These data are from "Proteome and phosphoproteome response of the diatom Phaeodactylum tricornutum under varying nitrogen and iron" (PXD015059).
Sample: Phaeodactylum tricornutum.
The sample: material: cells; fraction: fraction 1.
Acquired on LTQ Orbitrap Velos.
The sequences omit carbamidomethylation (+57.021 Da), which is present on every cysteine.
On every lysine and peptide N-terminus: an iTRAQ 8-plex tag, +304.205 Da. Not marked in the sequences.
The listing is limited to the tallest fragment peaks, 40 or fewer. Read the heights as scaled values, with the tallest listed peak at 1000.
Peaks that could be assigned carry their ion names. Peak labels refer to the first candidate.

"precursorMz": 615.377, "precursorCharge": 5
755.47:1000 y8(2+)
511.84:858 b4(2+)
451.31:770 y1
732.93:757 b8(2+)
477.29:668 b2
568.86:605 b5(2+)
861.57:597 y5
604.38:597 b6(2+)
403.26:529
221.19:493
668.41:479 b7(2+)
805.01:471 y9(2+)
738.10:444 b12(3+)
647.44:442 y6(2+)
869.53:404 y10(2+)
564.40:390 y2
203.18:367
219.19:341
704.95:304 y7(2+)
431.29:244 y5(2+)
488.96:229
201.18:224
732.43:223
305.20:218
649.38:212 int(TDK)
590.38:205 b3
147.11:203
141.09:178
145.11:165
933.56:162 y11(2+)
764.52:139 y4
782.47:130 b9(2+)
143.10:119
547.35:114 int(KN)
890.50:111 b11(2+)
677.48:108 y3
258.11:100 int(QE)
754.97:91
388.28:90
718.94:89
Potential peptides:
  TAIKNAQEVTDKPSLIK (prob. 0.99)
Modifications: only the fixed ones; Intensity explained: 74%; Backbone bonds with an ion: 15 of 16; Order not shown by the fragments: T1-A2